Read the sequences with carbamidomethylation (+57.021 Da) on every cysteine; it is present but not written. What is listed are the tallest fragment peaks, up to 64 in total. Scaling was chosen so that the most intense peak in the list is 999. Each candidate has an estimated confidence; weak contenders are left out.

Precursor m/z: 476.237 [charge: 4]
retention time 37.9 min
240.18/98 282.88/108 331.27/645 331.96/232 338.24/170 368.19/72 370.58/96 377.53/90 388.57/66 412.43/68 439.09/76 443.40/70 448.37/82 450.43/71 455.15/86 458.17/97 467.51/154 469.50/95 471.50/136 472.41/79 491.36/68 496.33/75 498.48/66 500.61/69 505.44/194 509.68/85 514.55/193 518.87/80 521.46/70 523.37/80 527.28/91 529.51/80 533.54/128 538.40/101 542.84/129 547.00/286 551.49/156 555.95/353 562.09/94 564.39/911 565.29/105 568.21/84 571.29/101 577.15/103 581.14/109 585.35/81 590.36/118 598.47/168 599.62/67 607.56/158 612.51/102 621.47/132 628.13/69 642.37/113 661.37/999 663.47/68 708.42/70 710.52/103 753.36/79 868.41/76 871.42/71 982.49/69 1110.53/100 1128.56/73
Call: EKKPGEQDDTIPPEYR, 0.90
Chemical formula: C82H128N22O30
Calculated mass: 1900.9167 Da
Share of listed intensity explained: 50%
Backbone bonds with an ion: 7 of 15
Protein match: Calpastatin (CAST, A0A6J0TK89)
Residues: 448-463
Taxon: Pogona vitticeps
Residues the ladder does not order: E1-P4, G5-D9, Y15-R16
Labelled peaks: 338.24 = y2; 467.51 = y3; 564.39 = y4; 282.88 = y4++; 661.37 = y5; 331.27 = y5++; 710.52 = y12++; 514.55 = b9++; 1128.56 = b10; 621.47 = b11++; 240.18 = b2-H2O; 368.19 = b3-H2O; 523.37 = b5-NH3; 505.44 = b9-H2O++; 1110.53 = b10-H2O; 555.95 = b10-H2O++; 612.51 = b11-H2O++; 565.29 = y4 isotope

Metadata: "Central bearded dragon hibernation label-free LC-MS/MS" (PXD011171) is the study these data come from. The sample originates from Pogona vitticeps. The proteins were cleaved with trypsin. Measured on Orbitrap Fusion Lumos. Fragment m/z values are accurate only to about 0.5.